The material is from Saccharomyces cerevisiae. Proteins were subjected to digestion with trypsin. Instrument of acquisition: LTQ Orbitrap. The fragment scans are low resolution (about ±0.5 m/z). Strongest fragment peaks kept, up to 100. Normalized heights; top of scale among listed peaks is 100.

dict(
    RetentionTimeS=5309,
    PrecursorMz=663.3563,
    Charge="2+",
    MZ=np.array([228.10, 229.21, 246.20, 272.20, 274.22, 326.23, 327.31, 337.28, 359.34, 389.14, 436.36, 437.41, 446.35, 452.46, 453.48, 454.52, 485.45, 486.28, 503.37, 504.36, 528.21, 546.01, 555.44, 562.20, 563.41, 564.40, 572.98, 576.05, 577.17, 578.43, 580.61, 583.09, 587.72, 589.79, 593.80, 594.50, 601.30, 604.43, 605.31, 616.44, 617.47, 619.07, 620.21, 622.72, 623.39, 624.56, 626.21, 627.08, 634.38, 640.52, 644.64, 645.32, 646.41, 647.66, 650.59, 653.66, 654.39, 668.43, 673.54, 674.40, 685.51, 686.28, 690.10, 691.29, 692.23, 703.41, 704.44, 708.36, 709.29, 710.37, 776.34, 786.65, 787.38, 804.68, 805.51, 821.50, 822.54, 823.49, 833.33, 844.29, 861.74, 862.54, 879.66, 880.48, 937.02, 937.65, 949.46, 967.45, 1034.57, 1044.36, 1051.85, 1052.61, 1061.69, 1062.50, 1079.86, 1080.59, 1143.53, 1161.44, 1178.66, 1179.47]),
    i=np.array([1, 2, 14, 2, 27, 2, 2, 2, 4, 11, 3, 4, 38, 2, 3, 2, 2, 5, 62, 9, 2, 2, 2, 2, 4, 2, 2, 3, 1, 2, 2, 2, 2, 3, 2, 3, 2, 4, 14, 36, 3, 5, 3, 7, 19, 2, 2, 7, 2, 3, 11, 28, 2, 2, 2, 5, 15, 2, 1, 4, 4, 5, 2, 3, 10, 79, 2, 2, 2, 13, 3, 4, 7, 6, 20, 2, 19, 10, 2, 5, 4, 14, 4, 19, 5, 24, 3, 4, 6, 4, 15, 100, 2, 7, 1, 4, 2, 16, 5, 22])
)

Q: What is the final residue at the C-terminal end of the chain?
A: Lysine [K].

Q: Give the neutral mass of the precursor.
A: Evaluating 2 × (m/z − 1.00728) gives 1324.698 Da.

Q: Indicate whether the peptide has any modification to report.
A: Yes. To report: a heavy SILAC label on K12.

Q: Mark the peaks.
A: 452.46 is y4 | 822.54 is y8 | 937.65 is y9 +D | 1052.61 is y10 +D | 274.22 is b2 +SW | 389.14 is b3 +D | 604.43 is y6-18 | 805.51 is y8-17 | 1034.57 is y10-18 | 486.28 is b4-18 | 686.28 is b6-18 | 246.20 is a2 | 654.39 is parent-18^2 | 823.49 is y8 13C

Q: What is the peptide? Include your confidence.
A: SWDDLSIGSIVK(+6) (confidence 99%)

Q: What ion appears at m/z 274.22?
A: m/z 274.22 represents b2, namely the first 2 residues (SW), charge 1+.

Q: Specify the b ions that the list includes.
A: b2 and b3.

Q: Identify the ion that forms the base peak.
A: mz=1052.61; ion=y10; description=the last 10 residues (DDLSIGSIVK), charge 1+

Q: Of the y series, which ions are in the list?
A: y4, y8, y9 and y10.